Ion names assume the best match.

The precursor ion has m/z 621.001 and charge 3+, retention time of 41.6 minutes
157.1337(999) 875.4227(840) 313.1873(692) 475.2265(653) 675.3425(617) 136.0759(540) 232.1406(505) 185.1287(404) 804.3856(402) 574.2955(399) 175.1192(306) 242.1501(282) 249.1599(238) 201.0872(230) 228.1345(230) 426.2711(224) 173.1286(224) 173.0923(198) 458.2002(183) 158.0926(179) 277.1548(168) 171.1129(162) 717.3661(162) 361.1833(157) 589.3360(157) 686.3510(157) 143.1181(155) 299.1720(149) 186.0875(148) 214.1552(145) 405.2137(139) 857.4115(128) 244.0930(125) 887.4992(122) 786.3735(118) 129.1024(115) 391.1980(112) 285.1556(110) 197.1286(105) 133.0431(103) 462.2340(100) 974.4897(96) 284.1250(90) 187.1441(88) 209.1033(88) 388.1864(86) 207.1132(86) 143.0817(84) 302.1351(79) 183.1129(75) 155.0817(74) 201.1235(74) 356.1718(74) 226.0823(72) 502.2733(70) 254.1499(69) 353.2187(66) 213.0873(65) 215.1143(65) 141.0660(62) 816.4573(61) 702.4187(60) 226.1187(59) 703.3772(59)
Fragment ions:
175.1192 → y1 +R
232.1406 → y2 +G
361.1833 → y3 +E
475.2265 → y4 +N
574.2955 → y5 +V
675.3425 → y6 +T
804.3856 → y7 +E
875.4227 → y8 +A
974.4897 → y9 +V
185.1287 → b2 +AI
313.1873 → b3 +Q
426.2711 → b4 +L
589.3360 → b5 +Y
702.4187 → b6 +L
816.4573 → b7 +N
887.4992 → b8 +A
158.0926 → y1-NH3
215.1143 → y2-NH3
458.2002 → y4-NH3
786.3735 → y7-H2O
857.4115 → y8-H2O
157.1337 → a2
143.1181 → internal AV-CO
171.1129 → internal AV
173.0923 → internal AE-CO
173.1286 → internal TV-CO
183.1129 → internal TV-H2O
186.0875 → internal NA
201.0872 → internal AE
201.1235 → internal TV
214.1552 → internal IQ-CO
226.0823 → internal NE-H2O
228.1345 → internal LN
242.1501 → internal IQ
244.0930 → internal NE
249.1599 → internal LY-CO
277.1548 → internal LY
284.1250 → internal AET-H2O
285.1556 → internal NAV
299.1720 → internal LNA
302.1351 → internal AET
391.1980 → internal YLN
405.2137 → internal QLY
462.2340 → internal YLNA
136.0759 → immonium Y
Best candidate: AIQLYLNAVAETVNEGR (99%)
Formula: C81H133N23O27
Calculated mass: 1859.9741 Da
Bonds covered: 15 of 16
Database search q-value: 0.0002
Protein: Small ribosomal subunit protein uS2 (rpsB, A0A289GDV8)
Protein positions: 209-225
Protein's organism: Vibrio anguillarum
Precursor neutral mass: 1859.981 Da

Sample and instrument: The sample was prepared from Vibrio anguillarum. Digestion was done with trypsin. Mass spectrometer: Q Exactive. Fragmentation method: HCD.